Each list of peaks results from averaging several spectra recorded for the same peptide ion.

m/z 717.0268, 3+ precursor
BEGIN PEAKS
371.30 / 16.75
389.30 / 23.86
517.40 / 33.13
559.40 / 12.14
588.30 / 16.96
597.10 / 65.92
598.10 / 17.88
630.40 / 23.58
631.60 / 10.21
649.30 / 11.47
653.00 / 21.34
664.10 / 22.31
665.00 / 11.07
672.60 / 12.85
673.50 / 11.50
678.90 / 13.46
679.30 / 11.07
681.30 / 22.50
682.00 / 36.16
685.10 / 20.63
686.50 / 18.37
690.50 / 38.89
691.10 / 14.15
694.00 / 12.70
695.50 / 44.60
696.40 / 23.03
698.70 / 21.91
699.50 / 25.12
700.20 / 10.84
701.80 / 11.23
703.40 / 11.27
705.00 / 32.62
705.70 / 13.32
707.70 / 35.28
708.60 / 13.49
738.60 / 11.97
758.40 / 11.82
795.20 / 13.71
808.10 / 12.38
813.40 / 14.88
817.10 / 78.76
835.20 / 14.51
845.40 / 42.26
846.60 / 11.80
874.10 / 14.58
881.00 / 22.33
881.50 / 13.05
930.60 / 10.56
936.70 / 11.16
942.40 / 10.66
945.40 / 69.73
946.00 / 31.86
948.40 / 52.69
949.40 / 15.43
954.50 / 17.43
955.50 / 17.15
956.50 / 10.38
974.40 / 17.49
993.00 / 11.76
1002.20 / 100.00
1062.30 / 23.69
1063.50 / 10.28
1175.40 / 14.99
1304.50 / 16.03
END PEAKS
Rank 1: APTESYADIGGLESQIQEIK [99%]
Formula: C93H149N23O35; Monoisotopic mass: 2148.0586 Da; Intensity explained: 46%; Bond coverage: 12 of 19; Protein: 26S proteasome regulatory subunit 4 homolog (mts2, P36612); Location: 185-204; Species: Schizosaccharomyces pombe
Fragment ions:
389.30,y3
517.40,y4
630.40,y5
758.40,y6
845.40,y7
974.40,y8
649.30,b6
835.20,b8
948.40,b9
1062.30,b11
1175.40,b12
588.30,b12^2
1304.50,b13
653.00,b13^2
817.10,b16^2
881.00,b17^2
945.40,b18^2
1002.20,b19^2
808.10,b16-H2O^2
993.00,b19-H2O^2
631.60,y5 isotope
846.60,y7 isotope
949.40,b9 isotope
1063.50,b11 isotope

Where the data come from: The sample was obtained from Schizosaccharomyces pombe. Fragmentation by CID. Expect fragment mass errors of up to 0.5 m/z.